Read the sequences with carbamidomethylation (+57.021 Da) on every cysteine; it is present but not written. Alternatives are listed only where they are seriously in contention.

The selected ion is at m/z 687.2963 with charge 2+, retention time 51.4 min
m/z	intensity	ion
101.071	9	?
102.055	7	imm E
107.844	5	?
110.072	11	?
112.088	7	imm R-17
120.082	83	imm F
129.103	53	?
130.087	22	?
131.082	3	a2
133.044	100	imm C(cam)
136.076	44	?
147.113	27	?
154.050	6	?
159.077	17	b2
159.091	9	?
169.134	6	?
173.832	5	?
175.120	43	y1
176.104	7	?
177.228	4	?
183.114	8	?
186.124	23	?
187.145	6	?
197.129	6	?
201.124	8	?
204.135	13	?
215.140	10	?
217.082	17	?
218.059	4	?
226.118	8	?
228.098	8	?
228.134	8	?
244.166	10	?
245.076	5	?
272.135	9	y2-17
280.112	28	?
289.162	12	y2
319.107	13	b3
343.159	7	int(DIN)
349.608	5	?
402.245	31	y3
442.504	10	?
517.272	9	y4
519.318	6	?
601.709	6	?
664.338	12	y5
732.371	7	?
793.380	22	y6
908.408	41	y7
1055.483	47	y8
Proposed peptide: TGCFDEFDINR
Conf.: 0.99
Could also be: none in contention
Elemental formula: C58H84N16O21S
Monoisotopic mass: 1372.5718 Da
Share of listed intensity explained: 54%
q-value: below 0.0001
Source protein: DNA polymerase III subunit alpha (dnaE, A0A0B7GS92)

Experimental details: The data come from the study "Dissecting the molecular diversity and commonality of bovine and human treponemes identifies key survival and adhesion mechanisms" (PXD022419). Sample conditions: material: cell pellet. Peptides were produced with trypsin as the protease. Data were collected on Q Exactive.